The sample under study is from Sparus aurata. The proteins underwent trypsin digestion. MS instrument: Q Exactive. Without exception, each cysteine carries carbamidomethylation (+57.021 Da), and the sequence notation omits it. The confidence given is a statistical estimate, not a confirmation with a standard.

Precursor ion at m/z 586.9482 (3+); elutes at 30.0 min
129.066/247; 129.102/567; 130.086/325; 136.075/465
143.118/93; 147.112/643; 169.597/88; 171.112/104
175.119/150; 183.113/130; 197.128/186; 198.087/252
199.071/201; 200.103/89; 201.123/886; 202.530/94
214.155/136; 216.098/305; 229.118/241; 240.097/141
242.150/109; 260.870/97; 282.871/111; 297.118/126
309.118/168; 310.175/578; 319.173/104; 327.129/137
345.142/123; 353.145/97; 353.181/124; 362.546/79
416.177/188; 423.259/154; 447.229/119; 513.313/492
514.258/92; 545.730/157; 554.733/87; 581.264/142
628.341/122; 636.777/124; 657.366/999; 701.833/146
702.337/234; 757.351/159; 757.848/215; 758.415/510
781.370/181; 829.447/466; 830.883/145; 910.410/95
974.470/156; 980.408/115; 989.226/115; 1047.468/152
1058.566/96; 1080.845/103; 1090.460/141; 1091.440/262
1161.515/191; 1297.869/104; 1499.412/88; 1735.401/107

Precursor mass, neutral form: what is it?
From (m/z − 1.00728) × 3 we get 1757.823 Da.

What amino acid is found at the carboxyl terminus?
K (lysine).

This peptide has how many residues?
Residues: 14.

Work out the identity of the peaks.
y1	147.112
y2	310.175
y3	423.259
y6	781.370
y7	910.410
y8	1047.468
y9	1161.515
y9 2+	581.264
y11 2+	701.833
b2	229.118
y1-H2O	129.102
y1-NH3	130.086
y10-NH3 2+	636.777
y12-NH3 2+	757.351
a2	201.123
imm(Y)	136.075
y11 2+ isotope	702.337
y12-NH3 2+ isotope	757.848

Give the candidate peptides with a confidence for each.
* VEQLQNHENEDIYK	secure

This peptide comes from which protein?
Importin subunit alpha (KPNA4, A0A671V1C9), residues 513 to 526.